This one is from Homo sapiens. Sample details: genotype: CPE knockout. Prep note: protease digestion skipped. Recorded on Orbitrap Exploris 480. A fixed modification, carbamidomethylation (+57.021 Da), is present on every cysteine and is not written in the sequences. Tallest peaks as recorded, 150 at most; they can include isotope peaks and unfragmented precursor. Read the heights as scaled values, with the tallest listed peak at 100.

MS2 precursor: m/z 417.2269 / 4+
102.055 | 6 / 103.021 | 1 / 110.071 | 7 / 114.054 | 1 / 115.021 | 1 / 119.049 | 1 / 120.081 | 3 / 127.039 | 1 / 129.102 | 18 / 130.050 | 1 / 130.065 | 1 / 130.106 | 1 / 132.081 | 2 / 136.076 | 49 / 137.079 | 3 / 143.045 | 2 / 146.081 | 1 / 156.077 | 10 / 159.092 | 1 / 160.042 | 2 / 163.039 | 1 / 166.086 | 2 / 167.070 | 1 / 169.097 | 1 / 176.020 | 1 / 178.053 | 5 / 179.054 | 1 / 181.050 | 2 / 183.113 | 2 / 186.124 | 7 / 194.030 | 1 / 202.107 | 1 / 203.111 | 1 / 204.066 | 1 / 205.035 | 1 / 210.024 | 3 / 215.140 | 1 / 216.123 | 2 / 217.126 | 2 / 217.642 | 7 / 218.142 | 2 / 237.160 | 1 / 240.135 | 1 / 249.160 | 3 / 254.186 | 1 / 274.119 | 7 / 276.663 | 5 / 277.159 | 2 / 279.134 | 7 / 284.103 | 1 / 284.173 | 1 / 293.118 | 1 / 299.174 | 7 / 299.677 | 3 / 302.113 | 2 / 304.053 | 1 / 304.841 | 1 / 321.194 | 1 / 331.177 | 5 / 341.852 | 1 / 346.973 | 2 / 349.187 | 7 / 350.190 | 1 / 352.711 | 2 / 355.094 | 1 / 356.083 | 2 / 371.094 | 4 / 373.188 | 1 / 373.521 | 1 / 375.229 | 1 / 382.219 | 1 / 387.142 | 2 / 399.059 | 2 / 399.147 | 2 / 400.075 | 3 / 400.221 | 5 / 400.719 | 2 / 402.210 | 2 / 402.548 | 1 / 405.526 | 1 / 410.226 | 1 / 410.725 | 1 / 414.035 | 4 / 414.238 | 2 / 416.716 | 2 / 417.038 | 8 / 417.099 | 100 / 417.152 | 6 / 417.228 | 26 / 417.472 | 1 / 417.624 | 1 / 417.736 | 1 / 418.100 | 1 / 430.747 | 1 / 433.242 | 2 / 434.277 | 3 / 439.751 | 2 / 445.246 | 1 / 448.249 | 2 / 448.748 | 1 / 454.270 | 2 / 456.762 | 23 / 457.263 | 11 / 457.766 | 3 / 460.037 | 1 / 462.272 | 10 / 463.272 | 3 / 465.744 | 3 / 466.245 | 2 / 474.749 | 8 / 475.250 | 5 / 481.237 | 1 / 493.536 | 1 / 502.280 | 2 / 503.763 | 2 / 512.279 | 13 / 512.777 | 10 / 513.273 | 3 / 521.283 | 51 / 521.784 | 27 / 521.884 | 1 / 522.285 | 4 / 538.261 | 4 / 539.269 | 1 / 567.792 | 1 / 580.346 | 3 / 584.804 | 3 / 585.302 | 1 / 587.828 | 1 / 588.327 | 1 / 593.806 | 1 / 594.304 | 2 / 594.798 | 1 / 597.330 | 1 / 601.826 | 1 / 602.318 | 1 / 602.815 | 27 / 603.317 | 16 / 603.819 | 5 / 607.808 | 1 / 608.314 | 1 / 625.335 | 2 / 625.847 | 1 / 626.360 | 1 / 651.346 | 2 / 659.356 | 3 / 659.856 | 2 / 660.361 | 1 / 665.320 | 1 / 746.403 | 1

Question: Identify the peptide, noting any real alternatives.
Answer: GKYLYEIARRHPY (confidence 99%)

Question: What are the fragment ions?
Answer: 279.13 (y2); 400.22 (y6²⁺); 456.76 (y7²⁺); 304.84 (y7³⁺); 521.28 (y8²⁺); 602.82 (y9²⁺); 402.21 (y9³⁺); 659.36 (y10²⁺); 186.12 (b2); 349.19 (b3); 462.27 (b4); 625.34 (b5); 448.25 (y7-NH3²⁺); 512.28 (y8-H2O²⁺); 593.81 (y9-H2O²⁺); 594.30 (y9-NH3²⁺); 169.10 (b2-NH3); 331.18 (b3-H2O); 445.25 (b4-NH3); 321.19 (a3); 434.28 (a4); 417.23 (precursor⁴⁺); 102.06 (imm. E); 110.07 (imm. H); 136.08 (imm. Y); 137.08 (imm. Y iso1); 350.19 (b3 iso1); 400.72 (y6²⁺ iso1); 402.55 (y9³⁺ iso1); 448.75 (y7-NH3²⁺ iso1); 457.26 (y7²⁺ iso1); 457.77 (y7²⁺ iso2); 463.27 (b4 iso1); 512.78 (y8-H2O²⁺ iso1); 521.78 (y8²⁺ iso1); 522.29 (y8²⁺ iso2); 603.32 (y9²⁺ iso1); 603.82 (y9²⁺ iso2); 659.86 (y10²⁺ iso1); 660.36 (y10²⁺ iso2)

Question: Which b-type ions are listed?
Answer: b2, b3, b4 and b5.

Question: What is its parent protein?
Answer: Albumin (ALB, P02769, Bos taurus), residues 159 to 171.

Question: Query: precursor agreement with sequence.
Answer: Taking 417.2270 as the calculated m/z, the error equals -0.1 ppm.

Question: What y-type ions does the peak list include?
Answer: y2, y6, y7, y8, y9 and y10.